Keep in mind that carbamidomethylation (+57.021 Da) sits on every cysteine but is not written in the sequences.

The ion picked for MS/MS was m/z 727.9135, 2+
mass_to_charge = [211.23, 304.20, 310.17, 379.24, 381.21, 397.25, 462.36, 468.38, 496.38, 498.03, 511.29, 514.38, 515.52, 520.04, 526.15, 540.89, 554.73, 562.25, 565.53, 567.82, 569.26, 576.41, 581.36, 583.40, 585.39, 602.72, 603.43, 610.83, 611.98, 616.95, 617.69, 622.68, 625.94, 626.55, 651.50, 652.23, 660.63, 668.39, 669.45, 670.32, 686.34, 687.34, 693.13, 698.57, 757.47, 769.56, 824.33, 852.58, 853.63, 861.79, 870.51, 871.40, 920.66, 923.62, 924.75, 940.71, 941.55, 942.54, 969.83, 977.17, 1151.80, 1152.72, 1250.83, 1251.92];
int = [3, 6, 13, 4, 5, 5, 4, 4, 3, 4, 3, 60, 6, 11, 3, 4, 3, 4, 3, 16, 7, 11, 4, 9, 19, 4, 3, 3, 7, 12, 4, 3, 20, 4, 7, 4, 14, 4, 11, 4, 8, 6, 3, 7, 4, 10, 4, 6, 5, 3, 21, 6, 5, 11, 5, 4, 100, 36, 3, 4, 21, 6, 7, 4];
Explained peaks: [(304.20, "y3"), (514.38, "y5"), (585.39, "y6"), (686.34, "y7"), (757.47, "y8"), (583.40, "b6"), (698.57, "b7"), (769.56, "b8"), (870.51, "b9"), (941.55, "b10"), (520.04, "b11 2+"), (1151.80, "b12"), (576.41, "b12 2+"), (1250.83, "b13"), (625.94, "b13 2+"), (669.45, "b14 2+"), (496.38, "y5-H2O"), (668.39, "y7-H2O"), (565.53, "b6-H2O"), (852.58, "b9-H2O"), (923.62, "b10-H2O"), (616.95, "b13-H2O 2+"), (515.52, "y5 M+1"), (871.40, "b9 M+1"), (924.75, "b10-H2O M+1"), (942.54, "b10 M+1"), (1152.72, "b12 M+1"), (1251.92, "b13 M+1")]
Shortlist:
1) ALAKAQDATAPIVSV (99%)
Modified residues: none; Theoretical neutral mass: 1453.8140 Da; Precursor error: -1.1 ppm; Intensity explained: 71%; Protein: mRNA export protein 33 (mep33, Q9USV4); Location: 278-292; Species: Schizosaccharomyces pombe; Order not shown by the fragments: A1-Q6

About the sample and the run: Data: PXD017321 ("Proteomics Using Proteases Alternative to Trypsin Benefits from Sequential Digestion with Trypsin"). Taxon: Schizosaccharomyces pombe OY26. Recorded for this sample: strain: oy26; material: whole cell lysate; extract: in-gel digest with GluC. Proteins were subjected to digestion with Glu-C. The mass spectrometer used was LTQ Orbitrap Elite, with CID as the fragmentation method. Fragment tolerance: 0.5 m/z.